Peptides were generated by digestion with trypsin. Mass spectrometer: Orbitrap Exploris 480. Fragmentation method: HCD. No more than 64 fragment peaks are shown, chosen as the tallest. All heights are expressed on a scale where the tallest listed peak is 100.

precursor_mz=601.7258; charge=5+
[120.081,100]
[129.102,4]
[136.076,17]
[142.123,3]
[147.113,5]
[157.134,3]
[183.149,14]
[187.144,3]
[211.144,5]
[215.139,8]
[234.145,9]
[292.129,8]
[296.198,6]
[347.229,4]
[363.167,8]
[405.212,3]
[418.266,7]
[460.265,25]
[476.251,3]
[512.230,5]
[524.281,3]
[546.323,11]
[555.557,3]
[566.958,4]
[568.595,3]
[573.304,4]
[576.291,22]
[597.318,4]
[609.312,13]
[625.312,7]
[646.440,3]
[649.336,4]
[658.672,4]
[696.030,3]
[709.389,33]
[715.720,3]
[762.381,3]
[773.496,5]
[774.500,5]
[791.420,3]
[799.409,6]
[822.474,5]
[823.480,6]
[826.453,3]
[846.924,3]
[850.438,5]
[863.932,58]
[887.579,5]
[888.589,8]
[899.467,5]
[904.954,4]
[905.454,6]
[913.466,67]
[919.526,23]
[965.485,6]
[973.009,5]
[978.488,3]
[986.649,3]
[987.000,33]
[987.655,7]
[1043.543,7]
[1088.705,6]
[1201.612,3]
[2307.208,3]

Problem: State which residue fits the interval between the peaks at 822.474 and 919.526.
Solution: A residue mass of 97.053, that of proline (P), matches the observed gap of 97.052.

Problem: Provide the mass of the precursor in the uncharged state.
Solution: M = (m/z − 1.00728) × 5 = 3003.593 Da.

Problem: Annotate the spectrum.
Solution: 147.113 [y1 +K], 234.145 [y2 +S], 347.229 [y3 +I], 418.266 [y4 +A], 546.323 [y5 +Q], 709.389 [y6 +Y], 822.474 [y7 +I], 919.526 [y8 +P], 460.265 [y8²⁺], 512.230 [b4], 625.312 [b5 +L], 965.485 [b8 +KPD], 799.409 [b13²⁺], 863.932 [b14²⁺ +E], 576.291 [b14³⁺], 913.466 [b15²⁺ +V], 609.312 [b15³⁺], 987.000 [b16²⁺ +F], 1043.543 [b17²⁺ +L], 696.030 [b17³⁺], 129.102 [y1-H2O], 904.954 [b15-NH3²⁺], 978.488 [b16-NH3²⁺], 597.318 [a5], 183.149 [int. LP-CO], 187.144 [int. TL-CO], 211.144 [int. LP], 215.139 [int. TL], 292.129 [int. YQ], 363.167 [int. YQA], 405.212 [int. IYQ], 476.251 [int. IYQA], 573.304 [int. PIYQA], 120.081 [immonium F], 136.076 [immonium Y], 905.454 [b15-NH3²⁺ M+1]

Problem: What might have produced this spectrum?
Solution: C(+57.02)TLHLKPDERISFEVFLPIYQAISK 99%

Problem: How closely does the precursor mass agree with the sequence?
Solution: Expected m/z 601.7251; deviation +1.1 ppm.